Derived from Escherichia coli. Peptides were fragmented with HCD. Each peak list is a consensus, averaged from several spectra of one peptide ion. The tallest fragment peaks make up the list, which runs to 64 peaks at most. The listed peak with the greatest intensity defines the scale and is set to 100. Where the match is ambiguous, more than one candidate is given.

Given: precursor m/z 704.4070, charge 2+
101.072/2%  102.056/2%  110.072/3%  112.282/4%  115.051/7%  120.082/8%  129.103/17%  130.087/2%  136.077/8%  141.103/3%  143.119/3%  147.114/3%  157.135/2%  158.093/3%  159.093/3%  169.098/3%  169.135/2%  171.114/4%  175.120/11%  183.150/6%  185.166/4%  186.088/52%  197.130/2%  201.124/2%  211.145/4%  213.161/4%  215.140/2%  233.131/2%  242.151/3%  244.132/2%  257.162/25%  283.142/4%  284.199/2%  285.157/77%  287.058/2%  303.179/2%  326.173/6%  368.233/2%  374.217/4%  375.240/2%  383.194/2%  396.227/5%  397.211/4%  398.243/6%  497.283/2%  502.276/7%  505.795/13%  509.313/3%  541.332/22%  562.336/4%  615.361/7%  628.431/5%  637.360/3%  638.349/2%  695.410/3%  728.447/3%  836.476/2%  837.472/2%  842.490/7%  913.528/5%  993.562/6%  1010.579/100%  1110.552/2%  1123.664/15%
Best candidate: [Carbamyl]-AAVLPANLIQAQR
Probability: 99%
Competing matches: none found
Modifications: carbamylation on the N-terminus | Molecular formula: C61H106N20O18 | Calculated mass: 1406.7994 Da | Intensity explained: 77% | Backbone bonds with an ion: 12 of 12 | Source protein: 6-phosphogluconate dehydrogenase, decarboxylating (gnd, P00350) | Taxon: Escherichia coli
Ions assigned:
y(9)	1010.58
b(3)	285.16
b(2)	186.09
a(3)	257.16
y(10)	1123.66
y(9)++	505.80
y(1)	175.12
y(5)	615.36
b(1)	115.05
y(7)	842.49
y(4)	502.28
int. LP-CO	183.15
y(9)-NH3	993.56
b(4)	398.24
y(8)	913.53
int. LPAN	396.23
y(3)	374.22
int. PAN	283.14
int. VL-CO	185.17
int. VL	213.16
int. AV	171.11
y(10)++	562.34
int. LP	211.15
int. PA	169.10
a(2)	158.09
int. AV-CO	143.12
y(6)	728.45
int. IQ	242.15
p-H2O++	695.41
int. PA-CO	141.10
int. PANLI	509.31
y(9)-NH3++	497.28
y(2)	303.18
immonium Q	101.07
int. AVL	284.20